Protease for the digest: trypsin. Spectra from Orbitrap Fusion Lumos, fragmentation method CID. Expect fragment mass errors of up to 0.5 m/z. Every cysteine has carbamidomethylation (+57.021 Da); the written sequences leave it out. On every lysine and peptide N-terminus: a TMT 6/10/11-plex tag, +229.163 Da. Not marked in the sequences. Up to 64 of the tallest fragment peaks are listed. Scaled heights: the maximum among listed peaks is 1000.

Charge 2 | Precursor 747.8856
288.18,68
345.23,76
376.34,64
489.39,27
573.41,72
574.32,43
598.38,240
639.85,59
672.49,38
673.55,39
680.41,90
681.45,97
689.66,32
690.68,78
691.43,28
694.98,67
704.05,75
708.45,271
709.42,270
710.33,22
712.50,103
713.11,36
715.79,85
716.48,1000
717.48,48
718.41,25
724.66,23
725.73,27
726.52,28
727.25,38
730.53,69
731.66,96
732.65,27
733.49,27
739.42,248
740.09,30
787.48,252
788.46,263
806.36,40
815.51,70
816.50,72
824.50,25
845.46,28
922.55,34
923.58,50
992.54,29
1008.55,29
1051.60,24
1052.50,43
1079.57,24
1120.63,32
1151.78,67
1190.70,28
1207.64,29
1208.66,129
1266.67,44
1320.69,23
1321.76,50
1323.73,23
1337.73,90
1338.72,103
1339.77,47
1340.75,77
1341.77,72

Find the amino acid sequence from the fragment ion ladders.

Charge 2+ and m/z 747.8856 put the neutral mass of the precursor at 1493.757 Da.

y series read C-terminus first; origin at water plus a proton (19.018):
y2 288.18: +269.16 = a gap consistent with L/I + R
y ion 708.45: +420.27 = an unassigned stretch
y ion 922.55: +214.10 = a gap consistent with D + V, or L/I + T
y ion 1051.60: +129.05 = E
Going from the last y ion to the whole peptide (MH+): 443.16 = a gap consistent with D + V, or L/I + T, after taking off the terminal +229.16

Reading from the N-terminal end, the b series starts at a proton (1.007):
b1 345.23: +344.22 = D with the terminal +229.16
b3 573.41: +228.18 = a gap consistent with D + L/I, or E + V, or M + P, or N + N
b4 672.49: +99.08 = V
b5 787.48: +114.99 = D
b ion 1207.64: +420.16 = an unassigned stretch
b ion 1320.69: +113.05 = L/I
Delta mass, final b ion to full peptide (MH+ minus water): 156.06 = R

Joining the ladders at b 345.23 and y 1051.60: 98.94 = V

Sequence with mass gaps: DVEVD[420.16]LR. L is written for L/I.

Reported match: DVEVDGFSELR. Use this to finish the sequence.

GFSE accounts for the 420.16 gap (calc. 420.164).
Peptide mass: 1493.756 Da (calculated).

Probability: 0.99
Fragment annotation: {"288.18": "y2", "345.23": "b1", "573.41": "b3", "672.49": "b4", "708.45": "y6", "787.48": "b5", "806.36": "y7-NH3", "816.50": "a6", "922.55": "y8", "1051.60": "y9", "1207.64": "b9", "1320.69": "b10"}